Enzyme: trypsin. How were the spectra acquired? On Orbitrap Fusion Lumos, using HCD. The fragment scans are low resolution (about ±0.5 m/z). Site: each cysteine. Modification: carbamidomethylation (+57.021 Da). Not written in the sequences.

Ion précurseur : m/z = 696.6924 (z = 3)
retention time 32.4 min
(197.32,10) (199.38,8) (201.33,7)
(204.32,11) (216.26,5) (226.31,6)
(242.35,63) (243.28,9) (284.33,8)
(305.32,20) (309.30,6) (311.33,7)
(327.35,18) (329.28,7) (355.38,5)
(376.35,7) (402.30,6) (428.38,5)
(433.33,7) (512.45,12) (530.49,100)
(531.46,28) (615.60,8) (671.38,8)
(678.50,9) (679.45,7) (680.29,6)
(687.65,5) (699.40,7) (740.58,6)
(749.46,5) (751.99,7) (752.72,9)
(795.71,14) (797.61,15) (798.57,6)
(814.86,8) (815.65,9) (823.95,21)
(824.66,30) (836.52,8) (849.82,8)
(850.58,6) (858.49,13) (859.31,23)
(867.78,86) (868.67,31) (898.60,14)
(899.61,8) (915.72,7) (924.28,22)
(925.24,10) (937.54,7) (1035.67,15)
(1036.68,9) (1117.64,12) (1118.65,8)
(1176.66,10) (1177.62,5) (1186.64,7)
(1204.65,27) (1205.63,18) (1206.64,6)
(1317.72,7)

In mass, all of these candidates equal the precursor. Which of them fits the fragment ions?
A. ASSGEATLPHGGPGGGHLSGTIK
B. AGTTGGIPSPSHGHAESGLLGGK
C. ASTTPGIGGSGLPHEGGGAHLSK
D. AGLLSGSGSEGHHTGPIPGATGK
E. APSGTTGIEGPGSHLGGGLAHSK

D, that is, AGLLSGSGSEGHHTGPIPGATGK.

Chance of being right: 99%
Marked peaks:
* 204.32 = y2
* 242.35 = b3
* 305.32 = y3
* 327.35 = a4
* 355.38 = b4
* 376.35 = y4
* 433.33 = y5
* 512.45 = y6-H2O
* 530.49 = y6
* 531.46 = y6 M+1
* 615.60 = y13++
* 740.58 = y8
* 751.99 = y16++
* 795.71 = y17++
* 797.61 = y9
* 798.57 = y9 M+1
* 823.95 = y18++
* 858.49 = y19-H2O++
* 867.78 = y19++
* 898.60 = y10
* 899.61 = y10 M+1
* 924.28 = y20++
* 1035.67 = y11
* 1036.68 = y11 M+1